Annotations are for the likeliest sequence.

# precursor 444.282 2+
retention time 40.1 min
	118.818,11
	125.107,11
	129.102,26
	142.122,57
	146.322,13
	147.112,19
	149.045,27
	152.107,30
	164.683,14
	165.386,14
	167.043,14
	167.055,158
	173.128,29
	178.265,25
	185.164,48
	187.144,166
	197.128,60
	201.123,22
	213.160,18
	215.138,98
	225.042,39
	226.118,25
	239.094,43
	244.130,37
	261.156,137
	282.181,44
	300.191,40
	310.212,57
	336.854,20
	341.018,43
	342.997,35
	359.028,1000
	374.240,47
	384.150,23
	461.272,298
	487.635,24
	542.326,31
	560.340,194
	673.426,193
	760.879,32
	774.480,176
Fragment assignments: 147.112 -> y1+ +K | 261.156 -> y2+ +N | 374.240 -> y3+ +L | 461.272 -> y4+ +S | 560.340 -> y5+ +V | 673.426 -> y6+ +L | 774.480 -> y7+ +T | 215.138 -> b2+ +LT | 129.102 -> y1-H2O+ | 244.130 -> y2-NH3+ | 542.326 -> y5-H2O+ | 197.128 -> b2-H2O+ | 310.212 -> b3-H2O+ | 187.144 -> a2+ | 173.128 -> internal-SL-CO | 185.164 -> internal-LV-CO | 201.123 -> internal-SL | 213.160 -> internal-LV | 282.181 -> internal-LVS-H2O | 300.191 -> internal-LVS
Candidate sequences:
  LTLVSLNK: 0.99
Chemical formula: C40H74N10O12; Theoretical neutral mass: 886.5488 Da; Share of listed intensity explained: 51%; Bonds covered: 7 of 7; Observed mass: 886.549 Da

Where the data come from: Origin (species): Staphylococcus aureus. Digestion protease: trypsin. The mass spectrometer was Orbitrap Fusion Lumos.